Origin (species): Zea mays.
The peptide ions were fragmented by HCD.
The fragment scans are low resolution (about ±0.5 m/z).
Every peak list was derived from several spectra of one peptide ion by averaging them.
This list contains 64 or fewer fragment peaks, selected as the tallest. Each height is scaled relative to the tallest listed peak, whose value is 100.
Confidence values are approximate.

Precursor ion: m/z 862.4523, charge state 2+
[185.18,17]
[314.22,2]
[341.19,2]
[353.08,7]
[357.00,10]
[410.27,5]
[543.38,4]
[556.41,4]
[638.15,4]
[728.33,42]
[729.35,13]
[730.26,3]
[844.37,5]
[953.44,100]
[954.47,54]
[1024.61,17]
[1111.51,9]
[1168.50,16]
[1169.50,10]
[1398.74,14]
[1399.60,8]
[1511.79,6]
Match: VLIDDGSAPQPTGANIR (confidence 90%)
PTMs: none | Elemental formula: C73H122N22O26 | Intensity explained: 87% | Cleavages seen: 7 of 16 | Order not fixed by the main ion series: V1-L2, P9-Q10, P11-R17
Peak identities:
953.44 → y(9)
954.47 → y(9) M+1
728.33 → y(7)
1024.61 → y(10)
185.18 → a(2)
1168.50 → y(12)
1398.74 → y(14)
729.35 → y(7) M+1
1169.50 → y(12) M+1
1111.51 → y(11)
1399.60 → y(14) M+1
1511.79 → y(15)